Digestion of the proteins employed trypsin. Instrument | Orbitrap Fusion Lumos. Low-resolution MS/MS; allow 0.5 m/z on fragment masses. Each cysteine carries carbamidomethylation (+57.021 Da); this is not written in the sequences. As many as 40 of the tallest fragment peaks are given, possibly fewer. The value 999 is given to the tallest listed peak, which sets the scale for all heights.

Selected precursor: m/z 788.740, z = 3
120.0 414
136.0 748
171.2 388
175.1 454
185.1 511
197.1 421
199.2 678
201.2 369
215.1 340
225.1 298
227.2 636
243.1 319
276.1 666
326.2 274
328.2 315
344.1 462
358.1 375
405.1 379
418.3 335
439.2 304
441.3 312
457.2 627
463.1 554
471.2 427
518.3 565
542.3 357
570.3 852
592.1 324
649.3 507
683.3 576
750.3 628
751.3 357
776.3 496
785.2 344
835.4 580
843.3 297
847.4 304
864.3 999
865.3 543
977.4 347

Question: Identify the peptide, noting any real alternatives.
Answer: LLEDVILPSYDELNTMLETR
Assignment confidence: 0.99

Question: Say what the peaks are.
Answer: 136.0: immonium Y, 175.1: y1, 199.2: a2, 227.2: b2, 276.1: y2, 328.2: a3, 405.1: y3, 471.2: b4, 518.3: y4, 570.3: b5, 649.3: y5, 683.3: b6, 750.3: y6, 751.3: y6 M+1, 785.2: y13^2, 864.3: y7, 865.3: y7 M+1, 977.4: y8

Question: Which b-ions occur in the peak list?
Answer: b2, b4, b5 and b6.

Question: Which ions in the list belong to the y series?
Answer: y1, y2, y3, y4, y5, y6, y7, y8 and y13.